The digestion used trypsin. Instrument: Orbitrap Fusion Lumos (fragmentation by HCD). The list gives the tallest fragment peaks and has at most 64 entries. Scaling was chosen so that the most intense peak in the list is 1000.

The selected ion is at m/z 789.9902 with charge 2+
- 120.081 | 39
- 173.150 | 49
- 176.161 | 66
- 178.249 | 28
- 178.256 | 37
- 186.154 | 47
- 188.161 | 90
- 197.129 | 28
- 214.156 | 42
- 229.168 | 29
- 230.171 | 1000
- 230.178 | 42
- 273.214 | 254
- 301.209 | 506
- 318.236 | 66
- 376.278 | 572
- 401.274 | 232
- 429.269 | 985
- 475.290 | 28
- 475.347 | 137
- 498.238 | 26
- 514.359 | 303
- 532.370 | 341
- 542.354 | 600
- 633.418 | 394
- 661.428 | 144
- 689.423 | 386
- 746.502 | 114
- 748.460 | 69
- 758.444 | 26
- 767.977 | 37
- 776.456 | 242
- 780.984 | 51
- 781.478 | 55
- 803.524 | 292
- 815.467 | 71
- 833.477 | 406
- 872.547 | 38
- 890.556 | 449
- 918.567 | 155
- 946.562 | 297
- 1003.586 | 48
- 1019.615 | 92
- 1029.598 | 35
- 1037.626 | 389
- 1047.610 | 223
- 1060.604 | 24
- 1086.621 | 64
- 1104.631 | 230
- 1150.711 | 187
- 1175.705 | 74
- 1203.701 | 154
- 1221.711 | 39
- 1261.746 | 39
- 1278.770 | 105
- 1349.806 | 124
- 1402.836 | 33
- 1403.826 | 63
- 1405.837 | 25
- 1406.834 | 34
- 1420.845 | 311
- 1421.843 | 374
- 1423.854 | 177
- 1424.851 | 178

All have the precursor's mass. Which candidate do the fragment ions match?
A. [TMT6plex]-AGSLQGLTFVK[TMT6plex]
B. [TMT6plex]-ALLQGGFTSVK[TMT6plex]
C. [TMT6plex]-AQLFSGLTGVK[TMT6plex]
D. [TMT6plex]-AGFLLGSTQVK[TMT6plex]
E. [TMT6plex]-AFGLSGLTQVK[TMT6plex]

[TMT6plex]-AQLFSGLTGVK[TMT6plex], option C.

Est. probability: 99%
Peak identities: {"120.08": "imm. F", "230.17": "cleaved tag", "273.21": "a1", "301.21": "b1", "376.28": "y1", "401.27": "a2", "429.27": "b2", "475.35": "y2", "514.36": "a3", "532.37": "y3", "542.35": "b3", "633.42": "y4", "661.43": "a4", "689.42": "b4", "746.50": "y5", "748.46": "a5", "758.44": "b5-H2O", "776.46": "b5", "780.98": "precursor-H2O++", "781.48": "precursor-NH3++", "803.52": "y6", "815.47": "b6-H2O", "833.48": "b6", "872.55": "y7-H2O", "890.56": "y7", "918.57": "a7", "946.56": "b7", "1019.62": "y8-H2O", "1029.60": "b8-H2O", "1037.63": "y8", "1047.61": "b8", "1086.62": "b9-H2O", "1104.63": "b9", "1150.71": "y9", "1175.71": "a10", "1203.70": "b10", "1261.75": "y10-NH3", "1278.77": "y10"}